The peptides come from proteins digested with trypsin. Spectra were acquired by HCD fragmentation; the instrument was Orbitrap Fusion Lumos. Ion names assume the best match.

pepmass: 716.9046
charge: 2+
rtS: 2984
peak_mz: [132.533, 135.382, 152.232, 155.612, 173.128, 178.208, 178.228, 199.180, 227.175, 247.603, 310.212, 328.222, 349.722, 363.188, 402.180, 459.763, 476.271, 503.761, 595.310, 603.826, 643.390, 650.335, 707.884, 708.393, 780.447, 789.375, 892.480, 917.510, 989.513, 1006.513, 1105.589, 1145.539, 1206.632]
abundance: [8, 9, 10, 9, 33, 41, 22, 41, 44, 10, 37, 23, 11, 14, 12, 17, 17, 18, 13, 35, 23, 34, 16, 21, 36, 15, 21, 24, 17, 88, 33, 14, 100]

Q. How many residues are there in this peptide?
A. A total of 12 residues.

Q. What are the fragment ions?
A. 363.188 [y3], 476.271 [y4], 650.335 [y6], 892.480 [y7], 1006.513 [y8], 503.761 [y8++], 1105.589 [y9], 1206.632 [y10], 227.175 [b2], 328.222 [b3], 595.310 [y10-NH3++], 310.212 [b3-H2O], 199.180 [a2], 708.393 [precursor-NH3++]

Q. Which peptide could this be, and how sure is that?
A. LLTVNK[+114.0429]SSLSEK
Confidence: very high
Close rivals: n/a

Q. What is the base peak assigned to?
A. The identity of the m/z 1206.632 peak is y10: the last 10 residues (TVNKSSLSEK), charge 1+.